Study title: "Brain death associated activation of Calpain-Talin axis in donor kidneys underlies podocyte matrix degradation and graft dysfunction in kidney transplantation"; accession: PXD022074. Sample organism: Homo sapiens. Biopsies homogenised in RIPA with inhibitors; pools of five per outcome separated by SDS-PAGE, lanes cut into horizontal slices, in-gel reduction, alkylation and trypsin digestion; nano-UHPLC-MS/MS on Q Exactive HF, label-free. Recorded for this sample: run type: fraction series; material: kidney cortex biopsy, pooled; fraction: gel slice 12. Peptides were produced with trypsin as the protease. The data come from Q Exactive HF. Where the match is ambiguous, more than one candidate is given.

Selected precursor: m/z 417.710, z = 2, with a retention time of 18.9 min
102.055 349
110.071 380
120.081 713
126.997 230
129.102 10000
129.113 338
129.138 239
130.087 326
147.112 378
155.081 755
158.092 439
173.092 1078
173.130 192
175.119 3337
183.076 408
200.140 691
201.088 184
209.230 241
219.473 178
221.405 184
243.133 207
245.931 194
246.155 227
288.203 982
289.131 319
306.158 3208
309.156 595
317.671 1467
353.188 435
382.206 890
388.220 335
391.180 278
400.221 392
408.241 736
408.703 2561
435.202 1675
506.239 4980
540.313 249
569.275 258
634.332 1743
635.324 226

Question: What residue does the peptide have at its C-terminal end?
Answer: Arginine, i.e. R.

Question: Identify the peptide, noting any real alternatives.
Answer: EAKAEMR, probability 99%

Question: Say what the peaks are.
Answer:
102.055  a1
129.113  imm R
158.092  y1-NH3
173.092  a2
175.119  y1
183.076  b2-H2O
200.140  int AK
201.088  b2
289.131  y2-NH3
306.158  y2
309.156  y5-NH3^2
317.671  y5^2
353.188  y6^2
382.206  b4-H2O
400.221  b4
408.703  p-H2O^2
435.202  y3
506.239  y4
634.332  y5